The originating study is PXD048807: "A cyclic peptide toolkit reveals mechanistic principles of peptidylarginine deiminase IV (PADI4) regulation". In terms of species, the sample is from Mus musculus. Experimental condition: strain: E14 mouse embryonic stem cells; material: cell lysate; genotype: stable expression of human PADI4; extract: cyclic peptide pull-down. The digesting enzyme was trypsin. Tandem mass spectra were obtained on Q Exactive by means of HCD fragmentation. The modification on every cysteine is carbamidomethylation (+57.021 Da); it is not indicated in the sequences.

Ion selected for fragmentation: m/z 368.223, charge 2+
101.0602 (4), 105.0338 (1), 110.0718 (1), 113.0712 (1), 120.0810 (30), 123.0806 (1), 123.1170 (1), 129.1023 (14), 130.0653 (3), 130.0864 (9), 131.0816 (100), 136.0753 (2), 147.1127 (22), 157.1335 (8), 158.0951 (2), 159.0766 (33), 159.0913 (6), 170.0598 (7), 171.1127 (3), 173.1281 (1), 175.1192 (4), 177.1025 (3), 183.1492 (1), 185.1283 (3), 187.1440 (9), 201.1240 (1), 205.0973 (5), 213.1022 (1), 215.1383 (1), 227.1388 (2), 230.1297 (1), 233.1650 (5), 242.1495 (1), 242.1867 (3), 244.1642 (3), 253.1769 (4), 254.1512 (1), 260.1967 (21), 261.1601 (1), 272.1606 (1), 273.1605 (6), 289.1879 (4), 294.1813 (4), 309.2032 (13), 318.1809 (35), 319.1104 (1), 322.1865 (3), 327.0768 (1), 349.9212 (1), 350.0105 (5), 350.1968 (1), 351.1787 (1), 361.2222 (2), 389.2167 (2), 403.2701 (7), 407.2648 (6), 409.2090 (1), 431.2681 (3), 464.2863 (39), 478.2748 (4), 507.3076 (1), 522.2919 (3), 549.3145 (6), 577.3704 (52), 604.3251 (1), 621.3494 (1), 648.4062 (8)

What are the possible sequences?
SALGFIK
Certainty: 0.99

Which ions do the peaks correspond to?
- imm F, 120.0810
- y1-H2O+, 129.1023
- y1-NH3+, 130.0864
- a2+, 131.0816
- y1+, 147.1127
- internal-AL-CO, 157.1335
- b2+, 159.0766
- internal-LG, 171.1127
- internal-GF-CO, 177.1025
- internal-AL, 185.1283
- internal-GF, 205.0973
- internal-FI-CO, 233.1650
- internal-ALG, 242.1495
- y2-H2O+, 242.1867
- a3+, 244.1642
- b3-H2O+, 254.1512
- y2+, 260.1967
- internal-FI, 261.1601
- b3+, 272.1606
- y5++, 289.1879
- internal-LGF, 318.1809
- internal-ALGF, 389.2167
- y3+, 407.2648
- internal-LGFI, 431.2681
- y4+, 464.2863
- y5+, 577.3704
- y6+, 648.4062